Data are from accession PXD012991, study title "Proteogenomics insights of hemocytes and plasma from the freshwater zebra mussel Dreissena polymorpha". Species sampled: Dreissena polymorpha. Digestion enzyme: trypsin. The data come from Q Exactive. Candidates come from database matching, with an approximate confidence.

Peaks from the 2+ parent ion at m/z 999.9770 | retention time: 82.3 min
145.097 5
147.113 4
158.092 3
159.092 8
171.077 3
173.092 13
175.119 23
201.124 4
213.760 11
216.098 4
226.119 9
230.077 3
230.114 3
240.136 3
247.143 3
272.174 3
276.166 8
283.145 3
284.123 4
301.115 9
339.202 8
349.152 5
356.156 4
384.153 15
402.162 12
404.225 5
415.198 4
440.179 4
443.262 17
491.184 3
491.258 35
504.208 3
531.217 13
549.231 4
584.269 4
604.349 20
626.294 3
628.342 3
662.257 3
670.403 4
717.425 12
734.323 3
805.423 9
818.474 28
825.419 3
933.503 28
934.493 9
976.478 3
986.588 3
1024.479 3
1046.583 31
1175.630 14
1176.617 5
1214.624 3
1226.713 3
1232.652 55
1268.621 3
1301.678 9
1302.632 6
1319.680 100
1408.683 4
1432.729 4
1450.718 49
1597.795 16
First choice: TAGGDFMSGELDTLLSQTR
Estimated probability: 0.99
Calculated monoisotopic mass: 1997.9364 Da; Precursor mass error: +1.5 ppm; Bonds covered: 16 of 18; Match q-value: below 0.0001; From protein: Signal recognition particle subunit SRP68 (DPMN_025743, A0A9D4RC41); Position in protein: 191-209; Taxon: Dreissena polymorpha; Neutral mass: 1997.939 Da; Order not fixed by the main ion series: T1-A2, G4-D5
Peak annotations: 145.097 a2 | 158.092 y1-NH3 | 173.092 b2 | 175.119 y1 | 201.124 int(LS) | 216.098 int(SQ) | 230.077 int(GGD) | 230.114 b3 | 276.166 y2 | 301.115 int(AGGD) | 384.153 b5-H2O | 402.162 b5 | 404.225 y3 | 491.258 y4 | 531.217 b6-H2O | 549.231 b6 | 604.349 y5 | 662.257 b7-H2O | 717.425 y6 | 818.474 y7 | 933.503 y8 | 1046.583 y9 | 1175.630 y10 | 1232.652 y11 | 1301.678 y12-H2O | 1319.680 y12 | 1450.718 y13 | 1597.795 y14